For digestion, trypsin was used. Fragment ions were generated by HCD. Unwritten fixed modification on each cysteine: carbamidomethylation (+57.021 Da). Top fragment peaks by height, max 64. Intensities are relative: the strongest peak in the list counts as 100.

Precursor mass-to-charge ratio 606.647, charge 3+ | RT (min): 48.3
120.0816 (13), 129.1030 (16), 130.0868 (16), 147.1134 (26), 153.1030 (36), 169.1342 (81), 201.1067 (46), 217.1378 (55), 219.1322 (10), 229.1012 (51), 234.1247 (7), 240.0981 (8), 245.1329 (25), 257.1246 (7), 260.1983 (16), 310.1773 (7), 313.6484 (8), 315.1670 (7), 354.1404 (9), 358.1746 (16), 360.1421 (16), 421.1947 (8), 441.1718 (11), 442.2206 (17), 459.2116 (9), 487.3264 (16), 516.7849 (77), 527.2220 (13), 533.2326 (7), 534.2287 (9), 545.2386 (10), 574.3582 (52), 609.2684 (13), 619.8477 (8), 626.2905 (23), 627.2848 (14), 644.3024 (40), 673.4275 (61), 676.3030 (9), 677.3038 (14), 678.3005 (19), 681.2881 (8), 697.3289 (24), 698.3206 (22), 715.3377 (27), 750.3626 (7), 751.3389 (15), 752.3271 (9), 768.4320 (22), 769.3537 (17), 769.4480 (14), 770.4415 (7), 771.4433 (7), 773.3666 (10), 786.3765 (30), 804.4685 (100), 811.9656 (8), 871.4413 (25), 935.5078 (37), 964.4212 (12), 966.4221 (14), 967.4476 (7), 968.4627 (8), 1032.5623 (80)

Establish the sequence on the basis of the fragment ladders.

The precursor sits at m/z 606.647 with charge 3+, so the neutral mass is 1816.919 Da.

y series, C-terminal residue first, counted from water plus a proton (19.018):
y1 147.1134: +128.0956 = K
y2 260.1983: +113.0849 = L/I
y4 487.3264: +227.1281 = a gap that may be A + R, or L/I + N, or Q + V (this step gives no order)
y5 574.3582: +87.0318 = S
y6 673.4275: +99.0693 = V
y7 804.4685: +131.0410 = M
y8 935.5078: +131.0393 = M
y9 1032.5623: +97.0545 = P
Step from the final y ion to the whole peptide (MH+): 785.36 = an unread stretch

b ladder from the N-terminus, baseline proton = 1.007:
b2 257.1246: +256.1173 = tentatively Q + Q
b ion 545.2386: +288.1140 = a gap that may be C(+57.02) + K (this step gives no order)
b ion 644.3024: +99.0638 = V
b ion 715.3377: +71.0353 = A
b ion 786.3765: +71.0388 = A

Partial sequence: <gap 256.1173><gap 288.1140>VAAPMMVS<gap 227.1281>LK. L stands for leucine or isoleucine, which have the same mass.

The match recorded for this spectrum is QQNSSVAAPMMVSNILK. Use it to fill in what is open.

256.1173 = QQ (calculated 256.117)
288.1140 = NSS (calculated 288.107)
227.1281 = NI (calculated 227.127)
Peptide mass: 1816.918 Da (calculated).

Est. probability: 0.99
Annotated peaks: 147.11 = y1 | 260.20 = y2 | 487.33 = y4 | 574.36 = y5 | 673.43 = y6 | 804.47 = y7 | 935.51 = y8 | 1032.56 = y9 | 516.78 = y9²⁺ | 257.12 = b2 | 545.24 = b5 | 644.30 = b6 | 715.34 = b7 | 786.38 = b8 | 129.10 = y1-H2O | 130.09 = y1-NH3 | 240.10 = b2-NH3 | 354.14 = b3-NH3 | 441.17 = b4-NH3 | 527.22 = b5-H2O | 626.29 = b6-H2O | 697.33 = b7-H2O | 769.35 = b8-NH3 | 201.11 = internal PM-CO | 229.10 = internal PM | 315.17 = internal SNI | 360.14 = internal PMM | 459.21 = internal PMMV